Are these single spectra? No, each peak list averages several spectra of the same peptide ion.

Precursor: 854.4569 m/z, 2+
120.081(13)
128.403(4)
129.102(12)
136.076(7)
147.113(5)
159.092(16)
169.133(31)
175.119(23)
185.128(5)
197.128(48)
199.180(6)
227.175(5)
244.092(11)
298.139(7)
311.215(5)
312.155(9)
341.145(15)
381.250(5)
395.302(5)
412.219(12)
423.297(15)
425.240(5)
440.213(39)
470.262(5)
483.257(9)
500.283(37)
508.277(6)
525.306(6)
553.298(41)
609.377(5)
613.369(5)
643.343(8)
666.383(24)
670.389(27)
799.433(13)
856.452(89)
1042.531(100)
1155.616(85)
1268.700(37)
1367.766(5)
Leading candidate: AGDPVILWGEGLPVER [0.99]
Molecular formula: C78H122N20O23
Monoisotopic mass: 1706.8992 Da
Matched intensity: 89%
Backbone bonds with an ion: 11 of 15
Order taken from the database: A1-D3, P13-E15
Fragment assignments: 159.092 [immonium W]; 169.133 [int PV-CO]; 175.119 [y1]; 197.128 [int PV]; 199.180 [int IL-CO]; 227.175 [int IL]; 244.092 [b3]; 312.155 [int DPV]; 341.145 [b4]; 412.219 [a5]; 423.297 [int PVIL]; 425.240 [int DPVI]; 440.213 [b5]; 483.257 [y4-NH3]; 500.283 [y4]; 525.306 [a6]; 553.298 [b6]; 609.377 [int PVILW]; 613.369 [y5]; 666.383 [b7]; 670.389 [y6]; 799.433 [y7]; 856.452 [y8]; 1042.531 [y9]; 1155.616 [y10]; 1268.700 [y11]; 1367.766 [y12]

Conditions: Sample origin: Escherichia coli. How were the ions fragmented? By HCD.